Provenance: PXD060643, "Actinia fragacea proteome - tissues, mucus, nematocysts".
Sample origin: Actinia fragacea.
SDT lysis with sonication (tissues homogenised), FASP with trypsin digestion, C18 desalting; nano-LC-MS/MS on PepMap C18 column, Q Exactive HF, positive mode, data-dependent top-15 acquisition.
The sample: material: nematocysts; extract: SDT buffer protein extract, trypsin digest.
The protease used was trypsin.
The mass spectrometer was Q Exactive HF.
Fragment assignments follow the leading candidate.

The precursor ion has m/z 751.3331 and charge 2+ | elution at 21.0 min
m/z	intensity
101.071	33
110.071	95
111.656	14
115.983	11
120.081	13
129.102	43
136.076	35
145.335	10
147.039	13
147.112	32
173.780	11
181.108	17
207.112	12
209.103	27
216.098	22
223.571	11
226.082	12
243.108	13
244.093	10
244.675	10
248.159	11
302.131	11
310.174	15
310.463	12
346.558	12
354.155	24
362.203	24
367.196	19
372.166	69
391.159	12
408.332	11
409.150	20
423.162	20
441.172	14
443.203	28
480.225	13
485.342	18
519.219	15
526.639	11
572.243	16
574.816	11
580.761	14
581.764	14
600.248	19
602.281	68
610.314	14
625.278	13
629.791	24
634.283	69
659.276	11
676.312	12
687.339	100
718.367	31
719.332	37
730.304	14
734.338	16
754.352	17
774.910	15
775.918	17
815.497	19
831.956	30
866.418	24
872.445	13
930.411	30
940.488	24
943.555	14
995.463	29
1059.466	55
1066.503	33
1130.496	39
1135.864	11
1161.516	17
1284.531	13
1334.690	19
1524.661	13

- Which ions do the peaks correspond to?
  147.112 [y1 +K] | 310.174 [y2 +Y] | 367.196 [y3 +G] | 730.304 [y6 +SM[+15.9949]E] | 930.411 [y8 +SI] | 1059.466 [y9 +E] | 1130.496 [y10 +A] | 634.283 [y11^2+ +H] | 372.166 [b3 +AYH] | 443.203 [b4 +A] | 572.243 [b5 +E] | 659.276 [b6 +S] | 129.102 [y1-H2O] | 866.418 [y8-CH4SO] | 995.463 [y9-CH4SO] | 1066.503 [y10-CH4SO] | 602.281 [y11-CH4SO^2+] | 625.278 [y11-H2O^2+] | 354.155 [b3-H2O] | 754.352 [b7-H2O] | 207.112 [a2] | 719.332 [p-CH4SO^2+] | 110.071 [imm. H] | 136.076 [imm. Y]

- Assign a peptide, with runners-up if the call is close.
  AYHAESISM[+15.9949]EGYK
ID confidence: almost certain, 99%

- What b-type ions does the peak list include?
  b3, b4, b5 and b6.

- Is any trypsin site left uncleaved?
  No.